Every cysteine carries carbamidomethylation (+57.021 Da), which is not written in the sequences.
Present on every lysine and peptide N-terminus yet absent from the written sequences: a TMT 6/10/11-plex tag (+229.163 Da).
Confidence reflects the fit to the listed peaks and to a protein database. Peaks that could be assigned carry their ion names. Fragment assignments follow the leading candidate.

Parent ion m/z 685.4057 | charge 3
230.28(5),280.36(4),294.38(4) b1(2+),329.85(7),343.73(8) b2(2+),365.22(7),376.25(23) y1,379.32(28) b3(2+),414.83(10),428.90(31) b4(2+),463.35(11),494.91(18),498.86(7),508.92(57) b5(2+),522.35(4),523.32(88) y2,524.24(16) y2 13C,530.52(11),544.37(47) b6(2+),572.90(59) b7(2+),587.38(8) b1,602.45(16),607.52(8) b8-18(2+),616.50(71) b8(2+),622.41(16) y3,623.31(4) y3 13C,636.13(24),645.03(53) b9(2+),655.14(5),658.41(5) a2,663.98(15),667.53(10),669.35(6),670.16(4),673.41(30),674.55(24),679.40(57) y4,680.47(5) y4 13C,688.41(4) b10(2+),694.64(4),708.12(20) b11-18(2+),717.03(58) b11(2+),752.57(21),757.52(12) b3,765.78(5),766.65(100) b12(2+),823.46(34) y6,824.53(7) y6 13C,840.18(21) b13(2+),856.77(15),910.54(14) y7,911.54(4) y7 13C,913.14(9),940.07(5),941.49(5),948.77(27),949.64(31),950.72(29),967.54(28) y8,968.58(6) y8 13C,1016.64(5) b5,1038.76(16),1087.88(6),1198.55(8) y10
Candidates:
1) KVAVCAGSGSGVFK | 99%
Calculated monoisotopic mass: 2053.1963 Da | Mass error: -0.5 ppm | Explained intensity: 70% | Bond coverage: 13 of 13 | Protein match: NGG1-interacting factor 3 (NIF3, P53081) | Position in protein: 205-218 | Organism: Saccharomyces cerevisiae | Observed mass: 2053.195 Da | Stretches of unproven order: none

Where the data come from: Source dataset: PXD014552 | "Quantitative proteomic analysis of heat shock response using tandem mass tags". This sample is of Saccharomyces cerevisiae origin. Fragment masses are of low resolution, good to about 0.5 m/z.